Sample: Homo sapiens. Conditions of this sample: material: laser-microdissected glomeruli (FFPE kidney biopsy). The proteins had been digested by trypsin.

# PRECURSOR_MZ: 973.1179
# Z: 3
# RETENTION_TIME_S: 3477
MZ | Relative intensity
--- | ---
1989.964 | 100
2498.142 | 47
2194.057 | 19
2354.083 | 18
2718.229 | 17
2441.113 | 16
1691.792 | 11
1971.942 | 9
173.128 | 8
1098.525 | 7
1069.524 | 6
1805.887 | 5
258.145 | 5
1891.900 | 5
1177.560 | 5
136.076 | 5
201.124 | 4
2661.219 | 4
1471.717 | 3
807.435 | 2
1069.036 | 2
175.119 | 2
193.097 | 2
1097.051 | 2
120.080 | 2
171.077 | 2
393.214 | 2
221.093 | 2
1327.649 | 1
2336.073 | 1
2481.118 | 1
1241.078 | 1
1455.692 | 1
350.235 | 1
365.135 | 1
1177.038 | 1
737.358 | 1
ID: SLGYGSC(cam)GFPSLGYGSGFC(cam)RPTYLASR
Probability: 0.90
Runners-up: none in contention
Modifications: carbamidomethylation on C7 and carbamidomethylation on C19 | Chemical formula: C129H189N35O39S2 | Calculated mass: 2916.3323 Da | Explained intensity: 19% | Bonds covered: 10 of 26 | Protein's organism: Homo sapiens | Order not fixed by the main ion series: S1-L2, Y4-S6, G8-P10, S11-L12, G13-Y14, G15-S16, G17-R20, P21-S26
Peak labels: 175.119 y(1), 807.435 y(7), 1327.649 y(11), 1471.717 y(13), 1691.792 y(15), 1891.900 y(17), 1097.051 y(20)^2, 1177.038 y(21)^2, 201.124 b(2), 258.145 b(3), 1971.942 y(18)-NH3, 2336.073 y(21)-NH3, 173.128 a(2), 120.080 Imm-F, 136.076 Imm-Y